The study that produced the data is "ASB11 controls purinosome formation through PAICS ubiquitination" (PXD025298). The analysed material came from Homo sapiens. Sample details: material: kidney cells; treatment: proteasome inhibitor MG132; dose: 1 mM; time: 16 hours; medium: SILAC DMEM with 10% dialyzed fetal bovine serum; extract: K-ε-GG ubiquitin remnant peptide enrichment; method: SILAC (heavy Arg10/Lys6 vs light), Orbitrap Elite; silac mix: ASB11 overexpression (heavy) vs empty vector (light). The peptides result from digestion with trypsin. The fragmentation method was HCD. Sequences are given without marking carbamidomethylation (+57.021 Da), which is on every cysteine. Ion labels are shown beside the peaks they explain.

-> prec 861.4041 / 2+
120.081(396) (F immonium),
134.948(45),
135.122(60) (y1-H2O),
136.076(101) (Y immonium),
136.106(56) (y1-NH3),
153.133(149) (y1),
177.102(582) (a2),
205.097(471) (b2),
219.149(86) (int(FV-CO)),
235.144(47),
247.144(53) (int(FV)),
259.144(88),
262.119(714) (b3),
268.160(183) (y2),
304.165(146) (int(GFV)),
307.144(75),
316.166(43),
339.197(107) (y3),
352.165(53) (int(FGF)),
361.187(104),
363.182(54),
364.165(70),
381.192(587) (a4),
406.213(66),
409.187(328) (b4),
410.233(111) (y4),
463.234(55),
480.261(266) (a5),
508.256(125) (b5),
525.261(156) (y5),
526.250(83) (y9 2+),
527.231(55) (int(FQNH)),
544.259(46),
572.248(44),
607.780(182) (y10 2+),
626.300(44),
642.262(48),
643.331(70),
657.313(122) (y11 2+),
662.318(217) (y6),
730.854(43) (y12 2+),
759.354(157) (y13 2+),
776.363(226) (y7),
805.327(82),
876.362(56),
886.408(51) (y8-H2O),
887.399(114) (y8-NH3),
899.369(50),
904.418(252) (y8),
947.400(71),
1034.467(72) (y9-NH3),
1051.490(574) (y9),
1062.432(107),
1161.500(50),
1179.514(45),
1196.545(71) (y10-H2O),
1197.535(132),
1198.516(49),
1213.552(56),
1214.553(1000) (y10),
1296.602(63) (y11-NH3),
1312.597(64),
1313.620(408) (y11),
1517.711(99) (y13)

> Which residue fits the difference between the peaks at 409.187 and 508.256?
The interval measures 99.069 and matches valine (V), residue mass 99.068.

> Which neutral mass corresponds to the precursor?
That works out to 1720.794 Da: (m/z − 1.00728) × 2.

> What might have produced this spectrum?
GFGFVYFQNHDAADK(+6) [confident, 99%]

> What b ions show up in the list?
b2, b3, b4 and b5.

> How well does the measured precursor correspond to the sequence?
Against the calculated m/z of 861.4043, the error is -0.3 ppm.

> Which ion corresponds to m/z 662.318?
The identity of the m/z 662.318 peak is y6: the last 6 residues (HDAADK), charge 1+.